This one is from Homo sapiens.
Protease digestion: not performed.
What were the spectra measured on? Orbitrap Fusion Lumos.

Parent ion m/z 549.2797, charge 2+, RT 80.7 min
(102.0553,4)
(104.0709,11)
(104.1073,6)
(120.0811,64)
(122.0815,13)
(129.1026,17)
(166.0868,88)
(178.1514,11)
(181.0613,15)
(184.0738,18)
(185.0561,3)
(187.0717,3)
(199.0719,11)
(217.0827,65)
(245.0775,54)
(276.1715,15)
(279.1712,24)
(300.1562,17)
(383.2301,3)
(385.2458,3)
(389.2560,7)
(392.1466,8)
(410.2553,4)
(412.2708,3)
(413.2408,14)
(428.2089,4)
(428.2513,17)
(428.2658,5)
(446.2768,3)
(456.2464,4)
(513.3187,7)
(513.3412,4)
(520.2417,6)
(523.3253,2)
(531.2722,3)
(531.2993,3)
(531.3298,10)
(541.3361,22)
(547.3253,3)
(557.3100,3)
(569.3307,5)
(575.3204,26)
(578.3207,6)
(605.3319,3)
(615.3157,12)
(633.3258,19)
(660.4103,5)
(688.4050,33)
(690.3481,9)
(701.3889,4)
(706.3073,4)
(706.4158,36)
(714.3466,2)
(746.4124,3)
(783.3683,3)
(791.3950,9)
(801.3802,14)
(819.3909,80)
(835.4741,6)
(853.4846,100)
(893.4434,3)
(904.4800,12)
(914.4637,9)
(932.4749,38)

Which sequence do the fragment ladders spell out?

Given a precursor m/z of 549.2797 and a charge of 2+, the neutral mass equals 1096.545 Da.

Take water plus a proton (19.018) as the start and read the y series from the C-terminus:
y1 166.0868: +147.0690 = F
y2 279.1712: +113.0844 = L/I
y? 578.3207: +299.1495 = tentatively L/I + W, order unknown
y? 706.4158: +128.0951 = K
y? 853.4846: +147.0688 = F
What remains between the final y ion and the whole peptide (MH+)? 244.07 = tentatively D + E, order unknown

Take a proton (1.007) as the start and read the b series from the N-terminus:
b2 245.0775: +244.0702 = tentatively D + E, or M(+15.99) + P, order unknown
b3 392.1466: +147.0691 = F
b4 520.2417: +128.0951 = K
b5 633.3258: +113.0841 = L/I
b6 690.3481: +57.0223 = G
b7 819.3909: +129.0428 = E
b8 932.4749: +113.0840 = L/I
Spacing between the final b ion and MH+ minus water: 147.07 = F

That gives (244.0702 Da)FKLGELF; these steps do not settle the rest. Any L could be I.

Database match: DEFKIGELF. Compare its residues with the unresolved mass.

244.0702: DE, 244.070 by calculation
Total: 1096.544 Da calculated, 1096.545 Da from the precursor.

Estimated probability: 99%
Labelled peaks:
102.0553: immonium E
120.0811: immonium F
166.0868: y1
187.0717: internal GE
217.0827: a2
245.0775: b2
276.1715: internal FK
279.1712: y2
300.1562: internal IGE
389.2560: internal FKI
392.1466: b3
413.2408: internal IGEL
428.2513: internal KIGE
446.2768: internal FKIG
520.2417: b4
578.3207: y5
605.3319: a5
615.3157: b5-H2O
633.3258: b5
688.4050: y6-H2O
690.3481: b6
706.4158: y6
791.3950: a7
801.3802: b7-H2O
819.3909: b7
835.4741: y7-H2O
853.4846: y7
904.4800: a8
914.4637: b8-H2O
932.4749: b8